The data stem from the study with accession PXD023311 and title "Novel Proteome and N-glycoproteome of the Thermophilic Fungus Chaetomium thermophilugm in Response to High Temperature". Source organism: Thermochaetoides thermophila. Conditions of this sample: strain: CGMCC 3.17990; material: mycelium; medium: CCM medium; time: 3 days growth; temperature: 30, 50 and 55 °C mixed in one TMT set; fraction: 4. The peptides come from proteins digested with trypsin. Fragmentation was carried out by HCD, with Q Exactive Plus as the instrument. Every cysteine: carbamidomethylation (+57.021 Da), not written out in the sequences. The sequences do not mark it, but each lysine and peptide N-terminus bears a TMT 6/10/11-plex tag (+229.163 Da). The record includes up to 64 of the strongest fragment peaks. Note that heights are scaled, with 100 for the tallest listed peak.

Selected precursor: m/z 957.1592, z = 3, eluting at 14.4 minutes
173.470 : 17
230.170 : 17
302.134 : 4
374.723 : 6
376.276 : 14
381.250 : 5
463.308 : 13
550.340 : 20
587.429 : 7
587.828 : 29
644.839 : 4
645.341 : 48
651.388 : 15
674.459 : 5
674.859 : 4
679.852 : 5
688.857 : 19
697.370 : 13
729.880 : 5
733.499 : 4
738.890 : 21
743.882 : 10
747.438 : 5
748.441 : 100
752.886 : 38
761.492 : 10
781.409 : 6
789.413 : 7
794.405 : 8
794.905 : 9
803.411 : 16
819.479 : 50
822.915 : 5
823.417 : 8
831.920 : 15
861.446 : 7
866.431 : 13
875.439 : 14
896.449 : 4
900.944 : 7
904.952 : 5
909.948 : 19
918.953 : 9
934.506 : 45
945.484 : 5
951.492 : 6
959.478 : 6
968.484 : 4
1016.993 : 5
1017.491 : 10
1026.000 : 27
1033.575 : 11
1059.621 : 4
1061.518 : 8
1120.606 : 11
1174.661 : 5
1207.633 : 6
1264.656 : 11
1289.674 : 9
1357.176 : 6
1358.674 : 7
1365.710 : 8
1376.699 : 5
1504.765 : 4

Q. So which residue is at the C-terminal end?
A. The residue is lysine (K).

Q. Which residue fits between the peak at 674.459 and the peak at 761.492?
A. The distance between the peaks is 87.033, which fits the residue mass of serine (S), 87.032.

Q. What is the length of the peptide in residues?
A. A total of 22 residues.

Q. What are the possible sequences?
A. KSSPSNDDSQTGSSVDAPTSSK (prob. 99%)

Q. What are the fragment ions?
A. 748.44 (y5), 819.48 (y6), 645.34 (b8++), 934.51 (y7), 752.89 (b10++), 587.83 (b7++), 1026.00 (b16++), 550.34 (y3), 909.95 (b14-H2O++), 688.86 (b9++), 230.17 (whole tag), 803.41 (b11++), 831.92 (b12++), 651.39 (y4), 875.44 (b13++), 376.28 (y1), 866.43 (b13-H2O++), 463.31 (y2), 1033.58 (y8), 1264.66 (y11), 1120.61 (y9), 761.49 (b3), 743.88 (b10-H2O++), 1017.49 (b16-NH3++), 794.91 (b11-H2O++ iso1), 918.95 (b14++), 1289.67 (b8), 794.41 (b11-H2O++), 1365.71 (y12), 1061.52 (b17++), 823.42 (b12-H2O++ iso1), 587.43 (b1), 1207.63 (y10), 374.72 (y5++), 959.48 (b15-H2O++), 951.49 (precursor-NH3+++), 1016.99 (b16-H2O++), 679.85 (b9-H2O++), 1376.70 (b9), 381.25 (b3++), 674.46 (b2), 822.92 (b12-H2O++), 1504.77 (b10), 1059.62 (b6), 968.48 (b15++), 733.50 (a3), 302.13 (int(SVD))

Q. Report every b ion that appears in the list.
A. b1, b2, b3, b6, b7, b8, b9, b10, b11, b12, b13, b14, b15, b16 and b17.

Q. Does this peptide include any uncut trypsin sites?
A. 1 missed, following K1.

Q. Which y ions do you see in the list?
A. y1, y2, y3, y4, y5, y6, y7, y8, y9, y10, y11 and y12.